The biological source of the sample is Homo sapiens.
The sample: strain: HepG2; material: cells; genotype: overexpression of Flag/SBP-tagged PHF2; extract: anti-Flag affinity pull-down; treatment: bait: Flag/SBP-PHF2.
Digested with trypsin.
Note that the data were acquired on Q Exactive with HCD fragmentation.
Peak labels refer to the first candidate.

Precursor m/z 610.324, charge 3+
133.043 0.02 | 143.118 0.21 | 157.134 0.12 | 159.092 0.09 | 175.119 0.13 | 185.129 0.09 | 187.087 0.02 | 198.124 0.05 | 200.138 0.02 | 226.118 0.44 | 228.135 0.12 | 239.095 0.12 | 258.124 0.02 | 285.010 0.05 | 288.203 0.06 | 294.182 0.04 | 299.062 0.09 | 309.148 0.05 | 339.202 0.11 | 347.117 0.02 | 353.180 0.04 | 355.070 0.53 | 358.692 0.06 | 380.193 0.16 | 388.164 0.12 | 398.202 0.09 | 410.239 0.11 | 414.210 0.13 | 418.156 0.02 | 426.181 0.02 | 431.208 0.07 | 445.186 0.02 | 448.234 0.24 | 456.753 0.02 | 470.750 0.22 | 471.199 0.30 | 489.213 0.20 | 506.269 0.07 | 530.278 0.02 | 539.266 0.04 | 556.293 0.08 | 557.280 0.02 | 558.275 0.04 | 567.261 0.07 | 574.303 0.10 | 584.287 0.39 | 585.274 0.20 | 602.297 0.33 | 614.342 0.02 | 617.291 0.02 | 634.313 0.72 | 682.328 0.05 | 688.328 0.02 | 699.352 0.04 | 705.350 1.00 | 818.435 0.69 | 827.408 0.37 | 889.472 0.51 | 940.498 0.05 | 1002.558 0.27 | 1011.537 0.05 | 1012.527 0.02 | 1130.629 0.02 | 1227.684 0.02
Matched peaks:
133.043 → Imm-C(cam)
143.118 → a1
157.134 → int LA-CO
159.092 → Imm-W
175.119 → y1
185.129 → int LA
198.124 → int PQ-CO
200.138 → a2
226.118 → int PQ
228.135 → b2
258.124 → int AW
288.203 → y2
309.148 → y4-NH3^2
339.202 → int LPQ
347.117 → int WC(+57.02)
353.180 → y5^2
388.164 → b3
410.239 → int PQLA
418.156 → int AWC(+57.02)
431.208 → y3-NH3
448.234 → y3
471.199 → b4-H2O
489.213 → b4
574.303 → a5
584.287 → b5-H2O
602.297 → b5
614.342 → y10^2
617.291 → y4-NH3
634.313 → y4
688.328 → y5-NH3
699.352 → b6
705.350 → y5
818.435 → y6
827.408 → b7
889.472 → y7
940.498 → b8
1002.558 → y8
1011.537 → b9
Top hit: (+57.02)-LGC(+57.02)TLPQLAIAWC(+57.02)LR [70%]